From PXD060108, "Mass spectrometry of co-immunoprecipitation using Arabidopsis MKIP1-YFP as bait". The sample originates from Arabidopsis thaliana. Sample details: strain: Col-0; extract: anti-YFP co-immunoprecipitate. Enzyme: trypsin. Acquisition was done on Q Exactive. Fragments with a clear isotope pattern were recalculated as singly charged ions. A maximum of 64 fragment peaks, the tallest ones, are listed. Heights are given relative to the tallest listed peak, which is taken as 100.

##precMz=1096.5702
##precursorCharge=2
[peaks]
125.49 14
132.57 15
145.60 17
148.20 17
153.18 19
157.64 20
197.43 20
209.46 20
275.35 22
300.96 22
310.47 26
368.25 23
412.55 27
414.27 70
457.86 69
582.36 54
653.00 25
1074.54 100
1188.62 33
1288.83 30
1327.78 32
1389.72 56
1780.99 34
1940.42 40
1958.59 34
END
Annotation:
414.27 y4
582.36 y6 +PA
1074.54 y10
1389.72 y13 +TTL
Possible identities:
#1 VSTDSSLLTTLTFDEPAPGLK: 60%
#2 other: 40%
Observed mass: 2191.126 Da